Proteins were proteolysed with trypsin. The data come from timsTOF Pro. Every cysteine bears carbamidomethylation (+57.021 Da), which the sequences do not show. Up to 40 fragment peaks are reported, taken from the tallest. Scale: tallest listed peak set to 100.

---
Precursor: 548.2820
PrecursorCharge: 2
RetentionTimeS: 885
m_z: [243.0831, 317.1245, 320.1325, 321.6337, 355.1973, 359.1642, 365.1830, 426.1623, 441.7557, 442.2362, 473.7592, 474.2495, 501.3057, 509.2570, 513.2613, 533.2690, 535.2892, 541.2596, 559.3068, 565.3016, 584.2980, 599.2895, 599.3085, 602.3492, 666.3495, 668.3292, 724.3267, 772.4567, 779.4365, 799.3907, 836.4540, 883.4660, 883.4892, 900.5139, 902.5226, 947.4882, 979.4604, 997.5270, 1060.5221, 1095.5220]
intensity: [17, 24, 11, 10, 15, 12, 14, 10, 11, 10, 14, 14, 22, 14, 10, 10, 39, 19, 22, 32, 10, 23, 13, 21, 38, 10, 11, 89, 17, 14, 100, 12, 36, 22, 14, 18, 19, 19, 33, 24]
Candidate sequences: {"MQGLTM[Oxidation]ASLK": "good"}
Formula: C45H82N12O15S2
Matched intensity: 49%
Backbone bonds with an ion: 4 of 9
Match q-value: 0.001
Measured neutral mass: 1094.549 Da
Labelled peaks: b2-17 (243.0831), b3 (317.1245), y9-18^2 (473.7592), y9-17^2 (474.2495), y5-64 (501.3057), y5 (565.3016), y6-64 (602.3492), y6 (666.3495), y8-64 (772.4567), y7 (779.4365), y8 (836.4540), y9-64 (900.5139), y9-17 (947.4882)